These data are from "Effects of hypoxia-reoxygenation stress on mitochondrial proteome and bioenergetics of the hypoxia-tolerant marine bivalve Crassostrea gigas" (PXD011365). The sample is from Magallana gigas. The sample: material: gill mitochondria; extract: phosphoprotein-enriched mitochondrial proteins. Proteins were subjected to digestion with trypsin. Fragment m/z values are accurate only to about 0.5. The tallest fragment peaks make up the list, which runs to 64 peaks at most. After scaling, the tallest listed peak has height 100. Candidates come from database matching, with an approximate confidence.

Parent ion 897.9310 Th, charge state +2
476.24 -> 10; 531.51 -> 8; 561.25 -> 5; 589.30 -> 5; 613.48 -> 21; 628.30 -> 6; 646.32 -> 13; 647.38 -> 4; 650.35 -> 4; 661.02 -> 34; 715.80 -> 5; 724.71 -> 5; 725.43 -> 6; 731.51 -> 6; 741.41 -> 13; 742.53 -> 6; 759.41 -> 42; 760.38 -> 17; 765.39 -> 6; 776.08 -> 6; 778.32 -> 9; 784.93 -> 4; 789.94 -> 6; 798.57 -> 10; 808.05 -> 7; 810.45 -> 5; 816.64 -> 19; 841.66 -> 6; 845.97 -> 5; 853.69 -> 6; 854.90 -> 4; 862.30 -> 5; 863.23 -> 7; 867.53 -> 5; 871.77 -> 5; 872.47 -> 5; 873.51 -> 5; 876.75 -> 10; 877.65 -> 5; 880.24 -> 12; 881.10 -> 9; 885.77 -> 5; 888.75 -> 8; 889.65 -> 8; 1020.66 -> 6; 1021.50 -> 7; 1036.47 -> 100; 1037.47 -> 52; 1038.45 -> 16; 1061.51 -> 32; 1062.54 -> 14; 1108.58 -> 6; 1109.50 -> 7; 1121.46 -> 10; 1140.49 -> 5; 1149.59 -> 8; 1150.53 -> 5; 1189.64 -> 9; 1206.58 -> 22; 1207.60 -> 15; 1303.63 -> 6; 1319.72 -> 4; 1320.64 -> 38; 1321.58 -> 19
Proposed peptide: IC[+57.0215]SDLGLPEAQEYATK
Chance of being right: 90%
Mods: carbamidomethylation on C2
Measured neutral mass: 1793.847 Da
Explained peaks:
- 476.24: b(4)
- 561.25: a(5)
- 589.30: b(5)
- 628.30: b(6)-18
- 646.32: b(6)
- 647.38: b(6) M+1
- 741.41: b(7)-18
- 742.53: b(7)-18 M+1
- 759.41: b(7)
- 760.38: b(7) M+1
- 810.45: y(7)
- 1036.47: y(9)
- 1037.47: y(9) M+1
- 1149.59: y(10)
- 1150.53: y(10) M+1
- 1189.64: y(11)-17
- 1206.58: y(11)
- 1207.60: y(11) M+1
- 1319.72: y(12)